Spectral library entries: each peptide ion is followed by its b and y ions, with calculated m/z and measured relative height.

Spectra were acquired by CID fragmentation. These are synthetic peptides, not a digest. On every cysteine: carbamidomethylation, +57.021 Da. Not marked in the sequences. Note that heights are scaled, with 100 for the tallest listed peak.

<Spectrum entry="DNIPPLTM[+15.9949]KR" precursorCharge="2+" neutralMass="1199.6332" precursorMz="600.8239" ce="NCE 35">
<peak_mz>175.12 230.08 303.21 332.69 343.16 381.22 429.75 440.21 450.25 486.29 537.27 543.31 551.30 650.35 664.38 751.40 761.43 858.49 898.43 971.57 1026.53</peak_mz>
<i>1 13 1 1 4 4 100 1 1 5 1 10 2 1 1 1 8 44 1 1 1</i>
<ann>"y1" "b2" "y2" "y5^2" "b3" "y6^2" "y7^2" "b4" "y3" "y8^2" "b5" "y9^2" "y4" "b6" "y5" "b7" "y6" "y7" "b8" "y8" "b9"</ann>
</Spectrum>

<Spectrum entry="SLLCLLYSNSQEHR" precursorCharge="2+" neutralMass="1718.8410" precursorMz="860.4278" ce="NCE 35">
<peak_mz>312.18 314.21 429.20 441.22 474.24 569.28 587.32 623.81 656.31 700.41 703.83 770.35 773.37 816.91 857.39 863.47 950.50 1020.45 1064.54 1133.53 1246.62 1279.64 1406.65 1408.68 1545.74</peak_mz>
<i>12 4 1 7 4 17 14 6 21 14 16 26 4 11 1 1 5 100 2 48 16 1 7 4 4</i>
<ann>"y2" "b3" "y7^2" "y3" "b4" "y4" "b5" "y10^2" "y5" "b6" "y11^2" "y6" "b13^2" "y13^2" "y7" "b7" "b8" "y8" "b9" "y9" "y10" "b11" "y11" "b12" "b13"</ann>
</Spectrum>

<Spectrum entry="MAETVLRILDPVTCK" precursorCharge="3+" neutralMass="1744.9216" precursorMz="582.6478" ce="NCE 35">
<peak_mz>203.08 254.13 302.66 307.14 332.13 360.17 401.22 408.19 433.18 457.76 473.26 507.26 514.30 532.24 551.31 571.82 604.31 607.85 645.33 657.38 669.88 707.91 719.34 720.40 772.43 800.42 801.43 807.95 832.42 914.51 945.51 1027.60 1142.62 1239.68</peak_mz>
<i>9 1 15 1 6 4 11 4 4 12 1 4 19 8 13 30 32 29 2 19 3 36 26 8 100 3 5 62 7 9 4 2 4 1</i>
<ann>"b2" "y4^2" "y5^2" "y2" "b3" "y6^2" "b7^2" "y3" "b4" "b8^2" "y8^2" "y4" "b9^2" "b5" "y9^2" "b10^2" "y5" "y10^2" "b6" "y11^2" "b12^2" "y12^2" "y6" "b13^2" "y13^2" "b14^2" "b7" "y14^2" "y7" "b8" "y8" "b9" "b10" "b11"</ann>
</Spectrum>

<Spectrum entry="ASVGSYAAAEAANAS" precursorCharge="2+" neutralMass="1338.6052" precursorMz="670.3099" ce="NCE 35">
<peak_mz>258.14 291.13 315.17 362.17 402.20 433.20 562.25 565.26 633.28 636.30 704.32 707.34 775.36 778.37 907.42 938.42 978.45 1025.45 1049.49 1082.47 1163.53 1181.54 1234.57</peak_mz>
<i>4 14 3 11 8 52 85 55 100 32 72 45 29 63 72 12 29 5 46 14 24 1 3</i>
<ann>"b3" "y3" "b4" "y4" "b5" "y5" "y6" "b6" "y7" "b7" "y8" "b8" "y9" "b9" "b10" "y10" "b11" "y11" "b12" "y12" "b13" "y13" "b14"</ann>
</Spectrum>

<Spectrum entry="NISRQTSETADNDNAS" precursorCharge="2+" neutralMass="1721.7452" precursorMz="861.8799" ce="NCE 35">
<peak_mz>291.13 315.17 406.16 471.27 520.20 599.33 602.28 635.23 659.31 700.37 704.80 706.26 716.82 748.32 773.84 787.41 804.86 807.31 809.36 916.45 936.35 1017.50 1023.39 1088.53 1124.43 1203.56 1252.49 1317.60 1408.59 1432.63 1495.63 1546.67</peak_mz>
<i>1 1 1 4 4 7 1 10 1 18 1 12 4 13 12 13 2 25 100 41 7 24 11 36 5 17 3 8 2 7 5 1</i>
<ann>"y3" "b3" "y4" "b4" "y5" "b5" "b11^2" "y6" "b12^2" "b6" "y13^2" "y7" "b13^2" "y14^2" "b14^2" "b7" "y15^2" "y8" "b15^2" "b8" "y9" "b9" "y10" "b10" "y11" "b11" "y12" "b12" "y13" "b13" "y14" "b14"</ann>
</Spectrum>

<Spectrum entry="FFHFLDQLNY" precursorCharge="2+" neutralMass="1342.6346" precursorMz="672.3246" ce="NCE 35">
<peak_mz>182.08 295.14 296.12 404.19 409.21 432.20 468.22 525.26 537.27 579.27 581.79 652.29 692.36 765.38 807.38 912.45 935.44 1048.53 1049.51 1162.57 1196.57</peak_mz>
<i>1 2 37 1 10 9 3 36 13 7 88 15 29 3 24 5 41 100 50 20 1</i>
<ann>"y1" "b2" "y2" "b6^2" "y3" "b3" "b7^2" "y8^2" "y4" "b4" "b9^2" "y5" "b5" "y6" "b6" "y7" "b7" "b8" "y8" "b9" "y9"</ann>
</Spectrum>

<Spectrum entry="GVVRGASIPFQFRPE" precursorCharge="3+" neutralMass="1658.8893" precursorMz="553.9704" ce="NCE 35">
<peak_mz>157.10 201.11 235.15 245.11 256.17 270.67 314.18 338.67 370.72 401.21 412.21 412.27 419.25 460.73 469.29 492.78 540.33 548.28 560.79 596.31 624.82 627.36 630.35 676.34 702.87 708.40 740.44 752.41 756.93 823.41 837.49 920.46 984.56 1033.55 1112.62 1120.58 1259.69</peak_mz>
<i>1 1 1 6 1 1 1 3 3 4 1 1 9 100 1 6 2 7 1 1 1 3 6 10 1 16 47 1 1 3 1 12 2 1 1 1 1</i>
<ann>"b2" "y3^2" "b5^2" "y2" "b3" "b6^2" "b7^2" "y5^2" "b8^2" "y3" "y6^2" "b4" "b9^2" "y7^2" "b5" "b10^2" "b6" "y4" "y9^2" "y10^2" "y11^2" "b7" "b12^2" "y5" "y12^2" "b13^2" "b8" "y13^2" "b14^2" "y6" "b9" "y7" "b10" "y8" "b11" "y9" "b12"</ann>
</Spectrum>

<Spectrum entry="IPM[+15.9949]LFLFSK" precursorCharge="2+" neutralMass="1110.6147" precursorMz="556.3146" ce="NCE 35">
<peak_mz>211.14 234.14 247.65 321.19 358.18 381.21 451.25 471.26 494.30 499.77 618.33 641.37 731.42 754.45 878.48 901.49 965.52 998.54</peak_mz>
<i>1 1 1 1 1 2 4 1 2 100 1 4 1 5 1 7 1 3</i>
<ann>"b2" "y2" "y4^2" "y5^2" "b3" "y3" "y7^2" "b4" "y4" "y8^2" "b5" "y5" "b6" "y6" "b7" "y7" "b8" "y8"</ann>
</Spectrum>

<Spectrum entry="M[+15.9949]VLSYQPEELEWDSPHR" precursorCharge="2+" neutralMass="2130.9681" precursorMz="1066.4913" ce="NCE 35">
<peak_mz>312.18 360.20 409.23 447.23 496.26 520.25 584.77 610.29 611.29 649.29 738.35 797.37 835.40 886.90 926.41 943.44 964.44 979.44 992.97 1039.50 1093.49 1168.54 1297.58 1394.63 1521.69 1522.69 1636.72 1723.75 1772.79 1957.86</peak_mz>
<i>6 12 8 8 27 5 6 6 12 6 22 21 15 12 17 14 4 10 16 31 3 5 8 100 1 12 7 2 10 2</i>
<ann>"y2" "b3" "y3" "b4" "y4" "y8^2" "y9^2" "b5" "y5" "y10^2" "b6" "y6" "b7" "y14^2" "y7" "y15^2" "b8" "b16^2" "y16^2" "y8" "b9" "y9" "y10" "y11" "b12" "y12" "b13" "b14" "y14" "b16"</ann>
</Spectrum>

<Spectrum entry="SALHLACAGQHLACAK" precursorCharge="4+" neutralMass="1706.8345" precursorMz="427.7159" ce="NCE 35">
<peak_mz>147.11 159.08 189.59 205.11 218.15 225.11 272.16 276.48 281.65 295.49 297.17 319.16 350.18 372.51 377.19 378.18 382.85 396.19 409.22 412.71 414.21 420.55 442.72 444.23 449.22 478.24 479.57 497.57 521.25 522.30 540.94 558.26 562.30 573.78 593.34 593.78 630.32 650.32 665.84 699.36 718.85 745.85 753.37 781.37 824.41 827.42 881.43 884.44 955.48</peak_mz>
<i>3 38 1 1 2 2 4 1 3 1 16 9 11 23 27 6 12 10 39 12 11 1 38 9 15 100 62 2 1 6 47 93 10 8 31 31 1 68 2 4 2 1 3 1 1 1 1 1 1</i>
<ann>"y1" "b2" "y3^2" "b4^2" "y2" "y4^2" "b3" "y7^3" "y5^2" "y8^3" "b6^2" "y9^3" "y6^2" "y10^3" "b7^2" "y3" "b11^3" "y11^3" "b4" "b8^2" "y7^2" "b12^3" "y8^2" "b13^3" "y4" "y9^2" "y13^3" "b14^3" "b15^3" "b5" "y15^3" "y10^2" "y5" "b11^2" "b6" "y11^2" "b12^2" "y12^2" "b13^2" "y6" "y13^2" "b14^2" "b7" "b15^2" "b8" "y7" "b9" "y8" "y9"</ann>
</Spectrum>

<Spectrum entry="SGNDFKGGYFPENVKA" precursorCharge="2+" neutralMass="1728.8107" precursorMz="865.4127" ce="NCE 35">
<peak_mz>259.10 317.22 374.13 382.17 431.26 484.25 521.20 537.24 541.27 560.30 585.76 605.32 649.29 650.29 657.36 678.85 706.32 707.31 736.36 756.84 763.34 793.39 804.43 820.89 821.90 926.40 967.49 1024.51 1073.47 1081.53 1170.52 1209.63 1299.56 1356.69 1413.61 1471.72 1512.68</peak_mz>
<i>1 3 9 1 10 1 16 1 1 3 1 4 8 4 78 35 9 8 6 30 6 9 33 6 6 31 6 17 100 89 3 25 16 11 14 1 42</i>
<ann>"b3" "y3" "b4" "b8^2" "y4" "y8^2" "b5" "b10^2" "y10^2" "y5" "b11^2" "y11^2" "b6" "b12^2" "y6" "y12^2" "b7" "b13^2" "y13^2" "b14^2" "b8" "y14^2" "y7" "b15^2" "y15^2" "b9" "y8" "y9" "b10" "y10" "b11" "y11" "b12" "y12" "b13" "y13" "b14"</ann>
</Spectrum>